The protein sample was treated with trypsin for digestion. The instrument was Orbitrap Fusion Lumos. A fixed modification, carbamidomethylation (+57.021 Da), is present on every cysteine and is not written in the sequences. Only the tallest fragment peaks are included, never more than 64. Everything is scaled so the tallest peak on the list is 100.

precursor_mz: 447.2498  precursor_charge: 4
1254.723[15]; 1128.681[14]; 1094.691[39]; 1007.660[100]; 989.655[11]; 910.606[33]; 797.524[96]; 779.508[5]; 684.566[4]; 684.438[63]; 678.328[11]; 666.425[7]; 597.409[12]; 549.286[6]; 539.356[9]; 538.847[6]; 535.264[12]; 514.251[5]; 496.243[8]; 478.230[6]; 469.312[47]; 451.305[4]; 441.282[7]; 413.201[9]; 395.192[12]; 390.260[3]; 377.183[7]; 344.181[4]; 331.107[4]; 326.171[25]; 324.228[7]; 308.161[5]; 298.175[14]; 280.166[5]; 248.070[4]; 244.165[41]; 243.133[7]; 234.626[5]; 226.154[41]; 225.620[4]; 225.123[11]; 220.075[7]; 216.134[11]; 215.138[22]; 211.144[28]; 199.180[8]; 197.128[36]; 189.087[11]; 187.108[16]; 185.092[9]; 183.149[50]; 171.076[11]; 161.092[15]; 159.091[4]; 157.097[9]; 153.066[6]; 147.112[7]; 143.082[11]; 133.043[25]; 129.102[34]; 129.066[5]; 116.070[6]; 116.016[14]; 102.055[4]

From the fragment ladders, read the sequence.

Precursor: m/z 447.2498; charge: 4+; neutral mass: 1784.970 Da.

For the y series, read from the C-terminus and start from water plus a proton (19.018):
y1 147.112: +128.094 = K
y2 244.165: +97.053 = P
y4 469.312: +225.147 = a gap, perhaps K + P
y5 597.409: +128.097 = K
y6 684.438: +87.029 = S
y7 797.524: +113.086 = L/I
y8 910.606: +113.082 = L/I
y9 1007.660: +97.054 = P
y10 1094.691: +87.031 = S
y11 1254.723: +160.032 = C(+57.02)
MH+ exceeds the last y ion by 531.25, corresponding to a gap (residues unknown)

The b-ion series, read from the N-terminus, with a start of 1.007 (one proton):
b2 243.133: +242.126 = a gap, perhaps E + L/I, or K + N
b3 344.181: +101.048 = T

From b 344.181, y 1254.723 and the neutral mass: 188.08 = a gap, perhaps G + M, or S + T

So far the sequence reads <242.126>T<188.08>CSPLLSK<225.147>PK, with masses in place of the unread parts. L = Leu or Ile.

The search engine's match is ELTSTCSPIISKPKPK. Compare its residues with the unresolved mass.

The gap of 242.126 is EL, calculated 242.127.
The gap of 188.08 is ST, calculated 188.080.
The gap of 225.147 is PK, calculated 225.148.
Its calculated mass is 1784.971 Da, and the precursor gives 1784.970.

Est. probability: 0.99
Peak identities: y1 at 147.112, y2 at 244.165, y4 at 469.312, y5 at 597.409, y6 at 684.438, y7 at 797.524, y8 at 910.606, y9 at 1007.660, y10 at 1094.691, y11 at 1254.723, b2 at 243.133, b3 at 344.181, y1-H2O at 129.102, y2-H2O at 226.154, y4-H2O at 451.305, y6-H2O at 666.425, y7-H2O at 779.508, y7-H2O(2+) at 390.260, y9-H2O at 989.655, y10-H2O(2+) at 538.847, b2-H2O at 225.123, b3-H2O at 326.171, b4-H2O at 413.201, b5-H2O at 514.251, a1 at 102.055, a2 at 215.138, SP-CO internal at 157.097, TS-CO internal at 161.092, TS-H2O internal at 171.076, PI-CO internal at 183.149, SP internal at 185.092, TS internal at 189.087, PI internal at 211.144, SK internal at 216.134, CS-CO internal at 220.075, CS internal at 248.070, SPI-H2O internal at 280.166, SPI internal at 298.175, PII internal at 324.228, SKPK internal at 441.282, PIISK internal at 539.356, immonium C(cam) at 133.043